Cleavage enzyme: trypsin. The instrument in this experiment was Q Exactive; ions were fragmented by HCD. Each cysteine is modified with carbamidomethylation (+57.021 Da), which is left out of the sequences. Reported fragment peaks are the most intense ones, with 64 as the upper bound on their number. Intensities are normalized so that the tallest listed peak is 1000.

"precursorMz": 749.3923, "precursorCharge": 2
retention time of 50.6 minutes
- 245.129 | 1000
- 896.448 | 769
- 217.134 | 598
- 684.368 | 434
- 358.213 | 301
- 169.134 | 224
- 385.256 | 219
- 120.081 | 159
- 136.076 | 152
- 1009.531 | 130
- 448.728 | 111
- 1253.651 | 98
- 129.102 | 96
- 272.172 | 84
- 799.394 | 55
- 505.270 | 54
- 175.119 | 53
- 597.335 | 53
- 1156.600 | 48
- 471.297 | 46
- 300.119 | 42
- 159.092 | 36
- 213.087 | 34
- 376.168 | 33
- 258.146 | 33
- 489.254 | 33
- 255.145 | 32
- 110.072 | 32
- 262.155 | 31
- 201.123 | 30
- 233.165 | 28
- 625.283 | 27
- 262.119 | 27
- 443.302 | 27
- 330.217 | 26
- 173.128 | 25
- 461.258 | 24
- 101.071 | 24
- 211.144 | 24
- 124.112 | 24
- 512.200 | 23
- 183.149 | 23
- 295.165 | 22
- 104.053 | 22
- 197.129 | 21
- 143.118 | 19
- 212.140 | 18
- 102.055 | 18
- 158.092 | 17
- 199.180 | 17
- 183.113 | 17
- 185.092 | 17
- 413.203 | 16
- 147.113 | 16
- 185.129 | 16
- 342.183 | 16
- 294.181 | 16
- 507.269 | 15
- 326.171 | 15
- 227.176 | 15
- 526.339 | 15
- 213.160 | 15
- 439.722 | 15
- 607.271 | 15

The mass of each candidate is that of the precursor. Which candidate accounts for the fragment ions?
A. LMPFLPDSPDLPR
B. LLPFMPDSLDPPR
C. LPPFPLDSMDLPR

Final answer: A, LMPFLPDSPDLPR.

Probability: 0.99
Labelled peaks:
| m/z | ion |
|---|---|
| 175.119 | y1 |
| 272.172 | y2 |
| 385.256 | y3 |
| 597.335 | y5 |
| 684.368 | y6 |
| 799.394 | y7 |
| 896.448 | y8 |
| 448.728 | y8(2+) |
| 1009.531 | y9 |
| 505.270 | y9(2+) |
| 1156.600 | y10 |
| 1253.651 | y11 |
| 245.129 | b2 |
| 342.183 | b3 |
| 489.254 | b4 |
| 158.092 | y1-17 |
| 255.145 | y2-17 |
| 439.722 | y8-18(2+) |
| 217.134 | a2 |
| 461.258 | a4 |
| 183.149 | internal LP-28 |
| 185.092 | internal SP |
| 211.144 | internal LP |
| 213.087 | internal PD |
| 300.119 | internal PDS |
| 326.171 | internal LPD |
| 358.213 | internal PFL |
| 376.168 | internal MPF |
| 413.203 | internal LPDS |
| 512.200 | internal PDSPD |
| 625.283 | internal PDSPDL |
| 104.053 | M immonium |
| 120.081 | F immonium |